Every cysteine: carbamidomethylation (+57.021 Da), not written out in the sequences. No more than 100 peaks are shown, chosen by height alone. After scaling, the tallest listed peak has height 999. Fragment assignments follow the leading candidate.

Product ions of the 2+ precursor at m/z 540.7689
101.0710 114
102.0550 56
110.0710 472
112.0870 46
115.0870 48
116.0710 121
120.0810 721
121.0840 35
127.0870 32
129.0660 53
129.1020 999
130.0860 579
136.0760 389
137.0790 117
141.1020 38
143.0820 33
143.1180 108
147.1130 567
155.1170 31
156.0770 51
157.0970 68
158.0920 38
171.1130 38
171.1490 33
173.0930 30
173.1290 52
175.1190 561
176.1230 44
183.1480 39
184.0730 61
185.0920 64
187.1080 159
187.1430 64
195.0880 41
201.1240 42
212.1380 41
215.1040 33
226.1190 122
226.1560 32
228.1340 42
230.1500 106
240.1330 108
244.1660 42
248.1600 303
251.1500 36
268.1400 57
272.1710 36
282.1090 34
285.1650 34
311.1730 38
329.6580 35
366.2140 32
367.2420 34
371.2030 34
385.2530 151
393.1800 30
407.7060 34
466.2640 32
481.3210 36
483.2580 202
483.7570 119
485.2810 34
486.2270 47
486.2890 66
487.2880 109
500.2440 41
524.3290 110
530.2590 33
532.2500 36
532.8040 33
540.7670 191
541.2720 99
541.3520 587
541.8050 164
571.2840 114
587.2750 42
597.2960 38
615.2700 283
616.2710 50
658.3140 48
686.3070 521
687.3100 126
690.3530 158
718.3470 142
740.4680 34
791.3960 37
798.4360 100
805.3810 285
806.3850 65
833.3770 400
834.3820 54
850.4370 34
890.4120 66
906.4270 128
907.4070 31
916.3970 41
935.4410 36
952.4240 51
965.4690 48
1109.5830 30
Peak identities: 147.1130 [y1] | 248.1600 [y2] | 466.2640 [y4] | 483.2580 [y8^2+] | 215.1040 [b2] | 371.2030 [b3] | 486.2270 [b4] | 615.2700 [b5] | 686.3070 [b6] | 833.3770 [b7] | 129.1020 [y1-18] | 130.0860 [y1-17] | 230.1500 [y2-18] | 916.3970 [b8-18] | 187.1080 [a2] | 587.2750 [a5] | 658.3140 [a6] | 805.3810 [a7] | 532.2500 [p-17^2+] | 540.7670 [p^2+] | 500.2440 [int(VRDE)] | 102.0550 [imm. E] | 112.0870 [imm. R-17] | 120.0810 [imm. F] | 121.0840 [imm. F 13C] | 483.7570 [y8^2+ 13C] | 541.2720 [p^2+ 13C] | 616.2710 [b5 13C] | 687.3100 [b6 13C] | 806.3850 [a7 13C] | 834.3820 [b7 13C]
Assignment: DVRDEAFTK, 99%
Modified residues: none; Chemical formula: C46H73N13O17; Bonds covered: 8 of 8; Protein match: Small ribosomal subunit protein uS5m (mrps5, Q1K548); Position in protein: 208-216; Protein's organism: Neurospora crassa; Measured neutral mass: 1079.523 Da; Order not shown by the fragments: none

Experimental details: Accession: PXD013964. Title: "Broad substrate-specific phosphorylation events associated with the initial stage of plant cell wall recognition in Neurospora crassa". The analysed material came from Neurospora crassa. Conditions of this sample: strain: FGSC 2489; genotype: wild type; medium: Vogel's salts, pre-grown on 2% sucrose; treatment: glucomannodextrins; dose: 2 mM; time: 2 minute. Digested with trypsin. Acquisition instrument: Q Exactive.